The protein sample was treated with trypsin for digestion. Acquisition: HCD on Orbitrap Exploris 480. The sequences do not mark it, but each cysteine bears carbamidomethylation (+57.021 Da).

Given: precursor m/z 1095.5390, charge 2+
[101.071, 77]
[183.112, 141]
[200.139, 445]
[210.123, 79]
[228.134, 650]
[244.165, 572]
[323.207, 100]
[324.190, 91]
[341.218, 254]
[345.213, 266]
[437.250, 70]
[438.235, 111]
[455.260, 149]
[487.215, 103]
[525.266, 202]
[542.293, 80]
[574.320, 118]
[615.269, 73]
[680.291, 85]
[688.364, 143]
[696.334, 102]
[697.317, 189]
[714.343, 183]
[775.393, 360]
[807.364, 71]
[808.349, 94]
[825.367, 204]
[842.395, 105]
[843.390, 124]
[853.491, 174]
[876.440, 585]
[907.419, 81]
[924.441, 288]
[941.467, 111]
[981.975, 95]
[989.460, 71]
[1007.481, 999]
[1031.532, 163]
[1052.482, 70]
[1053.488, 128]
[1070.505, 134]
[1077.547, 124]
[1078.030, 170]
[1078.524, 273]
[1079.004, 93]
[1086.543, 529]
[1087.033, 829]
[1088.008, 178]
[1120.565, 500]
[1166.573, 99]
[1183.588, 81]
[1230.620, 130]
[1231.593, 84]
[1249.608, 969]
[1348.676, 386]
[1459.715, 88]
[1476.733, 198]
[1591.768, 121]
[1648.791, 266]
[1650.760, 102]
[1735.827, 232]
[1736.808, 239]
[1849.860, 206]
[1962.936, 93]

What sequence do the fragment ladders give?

The neutral mass is 2189.063 Da for the 2+ precursor at m/z 1095.5390.

Reading from the C-terminal end, the y series starts at water plus a proton (19.018):
y2 244.165: +225.147 = a gap, perhaps K + P
y3 345.213: +101.048 = T
y5 574.320: +229.107 = a gap, perhaps Q + T
y6 688.364: +114.044 = N
y7 775.393: +87.029 = S
y8 876.440: +101.047 = T
y9 1007.481: +131.041 = M
y10 1120.565: +113.084 = L/I
y11 1249.608: +129.043 = E
y12 1348.676: +99.068 = V
y13 1476.733: +128.057 = Q
y14 1591.768: +115.035 = D
y15 1648.791: +57.023 = G
y16 1735.827: +87.036 = S
y17 1849.860: +114.033 = N
y18 1962.936: +113.076 = L/I
From the end of the y ladder to the whole peptide (MH+): 227.13 = a gap, perhaps A + R, or L/I + N, or Q + V

Reading the b ions from the N-terminus, with a proton (1.007) as the start:
b2 228.134: +227.127 = a gap, perhaps A + R, or L/I + N, or Q + V
b3 341.218: +113.084 = L/I
b4 455.260: +114.042 = N
b5 542.293: +87.033 = S
b7 714.343: +172.050 = a gap, perhaps D + G
b8 842.395: +128.052 = Q
b9 941.467: +99.072 = V
b10 1070.505: +129.038 = E
b11 1183.588: +113.083 = L/I

Result: (227.127 Da)LNSGDQVELMTSN(229.107 Da)T(225.147 Da), incomplete where a mass is shown. L is written for L/I.

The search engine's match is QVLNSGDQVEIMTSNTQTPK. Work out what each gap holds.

227.127 = QV (calculated 227.127)
229.107 = TQ (calculated 229.106)
225.147 = PK (calculated 225.148)
The whole peptide comes to 2189.063 Da, against 2189.063 measured.

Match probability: 99%
Annotated peaks: 101.071: a1 | 200.139: a2 | 210.123: b2-H2O | 228.134: b2 | 244.165: y2 | 323.207: b3-H2O | 324.190: b3-NH3 | 341.218: b3 | 345.213: y3 | 437.250: b4-H2O | 438.235: b4-NH3 | 455.260: b4 | 525.266: b5-NH3 | 542.293: b5 | 574.320: y5 | 688.364: y6 | 696.334: b7-H2O | 697.317: b7-NH3 | 714.343: b7 | 775.393: y7 | 825.367: b8-NH3 | 842.395: b8 | 876.440: y8 | 924.441: b9-NH3 | 941.467: b9 | 981.975: y18²⁺ | 1007.481: y9 | 1053.488: b10-NH3 | 1070.505: b10 | 1087.033: precursor-NH3²⁺ | 1120.565: y10 | 1166.573: b11-NH3 | 1183.588: b11 | 1231.593: y11-H2O | 1249.608: y11 | 1348.676: y12 | 1459.715: y13-NH3 | 1476.733: y13 | 1591.768: y14 | 1648.791: y15 | 1735.827: y16 | 1849.860: y17 | 1962.936: y18